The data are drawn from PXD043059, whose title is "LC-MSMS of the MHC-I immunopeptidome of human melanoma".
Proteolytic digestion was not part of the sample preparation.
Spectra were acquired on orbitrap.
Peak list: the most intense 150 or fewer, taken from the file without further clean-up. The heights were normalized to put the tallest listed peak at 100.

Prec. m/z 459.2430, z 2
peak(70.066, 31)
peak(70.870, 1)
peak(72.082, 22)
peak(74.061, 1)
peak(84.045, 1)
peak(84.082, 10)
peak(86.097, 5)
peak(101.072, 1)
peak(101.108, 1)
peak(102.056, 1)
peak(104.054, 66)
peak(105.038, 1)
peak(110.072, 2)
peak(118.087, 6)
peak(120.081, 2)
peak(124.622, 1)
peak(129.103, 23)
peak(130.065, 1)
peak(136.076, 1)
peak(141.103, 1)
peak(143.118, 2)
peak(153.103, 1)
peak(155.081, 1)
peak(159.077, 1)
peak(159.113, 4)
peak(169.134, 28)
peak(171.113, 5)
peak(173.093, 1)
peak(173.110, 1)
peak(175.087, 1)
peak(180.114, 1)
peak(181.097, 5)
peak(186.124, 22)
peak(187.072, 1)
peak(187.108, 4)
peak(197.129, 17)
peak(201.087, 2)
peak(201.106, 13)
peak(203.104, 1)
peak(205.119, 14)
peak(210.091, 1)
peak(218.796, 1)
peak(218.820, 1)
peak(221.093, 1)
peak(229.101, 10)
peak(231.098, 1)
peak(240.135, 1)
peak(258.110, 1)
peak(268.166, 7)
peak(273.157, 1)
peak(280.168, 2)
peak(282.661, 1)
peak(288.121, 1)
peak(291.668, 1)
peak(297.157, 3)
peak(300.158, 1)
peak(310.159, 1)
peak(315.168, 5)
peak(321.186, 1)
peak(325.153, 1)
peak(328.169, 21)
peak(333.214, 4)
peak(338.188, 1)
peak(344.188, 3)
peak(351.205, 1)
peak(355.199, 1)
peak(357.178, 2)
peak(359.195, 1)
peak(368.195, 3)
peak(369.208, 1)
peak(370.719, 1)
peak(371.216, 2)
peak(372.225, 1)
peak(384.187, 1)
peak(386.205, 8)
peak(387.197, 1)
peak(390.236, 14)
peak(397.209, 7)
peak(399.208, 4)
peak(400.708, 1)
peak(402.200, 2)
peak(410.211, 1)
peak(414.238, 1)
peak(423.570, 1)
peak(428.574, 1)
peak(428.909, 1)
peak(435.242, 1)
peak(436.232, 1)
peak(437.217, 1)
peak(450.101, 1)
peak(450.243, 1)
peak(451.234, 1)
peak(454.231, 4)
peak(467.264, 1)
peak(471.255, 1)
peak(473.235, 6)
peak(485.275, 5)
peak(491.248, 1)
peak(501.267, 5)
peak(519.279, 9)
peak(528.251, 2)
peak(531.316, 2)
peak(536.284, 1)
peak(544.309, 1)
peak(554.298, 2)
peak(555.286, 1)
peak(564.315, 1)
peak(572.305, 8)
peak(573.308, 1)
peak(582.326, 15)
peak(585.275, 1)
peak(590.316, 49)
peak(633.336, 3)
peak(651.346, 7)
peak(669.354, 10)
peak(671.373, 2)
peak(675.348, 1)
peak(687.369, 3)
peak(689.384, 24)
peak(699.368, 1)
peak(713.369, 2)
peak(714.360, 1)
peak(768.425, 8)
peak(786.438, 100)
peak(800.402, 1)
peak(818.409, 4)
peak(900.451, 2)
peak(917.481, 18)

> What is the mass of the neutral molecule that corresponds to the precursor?
Result 916.471 Da; calc: (m/z − 1.00728) × 2.

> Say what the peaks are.
118.087 = y1; 205.119 = y2; 333.214 = y3; 390.236 = y4; 519.279 = y5; 590.316 = y6; 689.384 = y7; 786.438 = y8; 229.101 = b2; 328.169 = b3; 399.208 = b4; 528.251 = b5; 585.275 = b6; 713.369 = b7; 800.402 = b8; 400.708 = b8²⁺; 187.108 = y2-H2O; 372.225 = y4-H2O; 501.267 = y5-H2O; 572.305 = y6-H2O; 671.373 = y7-H2O; 768.425 = y8-H2O; 310.159 = b3-H2O; 201.106 = a2; 450.243 = precursor-H2O²⁺; 917.481 = precursor; 143.118 = int(VA-CO); 159.077 = int(EG-CO); 169.134 = int(PV-CO); 171.113 = int(VA); 173.093 = int(AE-CO); 186.124 = int(GK); 187.072 = int(EG); 197.129 = int(PV); 201.087 = int(AE); 258.110 = int(AEG); 268.166 = int(PVA); 273.157 = int(GKS); 297.157 = int(EGK-H2O); 300.158 = int(VAE); 315.168 = int(EGK); 357.178 = int(VAEG); 386.205 = int(AEGK); 397.209 = int(PVAE); 402.200 = int(EGKS); 454.231 = int(PVAEG); 582.326 = int(PVAEGK); 70.066 = imm(P); 72.082 = imm(V); 84.045 = imm(E-H2O); 84.082 = imm(K-NH3); 101.108 = imm(K); 102.056 = imm(E); 104.054 = imm(M); 573.308 = y6-H2O 13C

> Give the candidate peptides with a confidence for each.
{"MPVAEGKSV": "confident"}

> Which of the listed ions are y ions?
y1, y2, y3, y4, y5, y6, y7 and y8.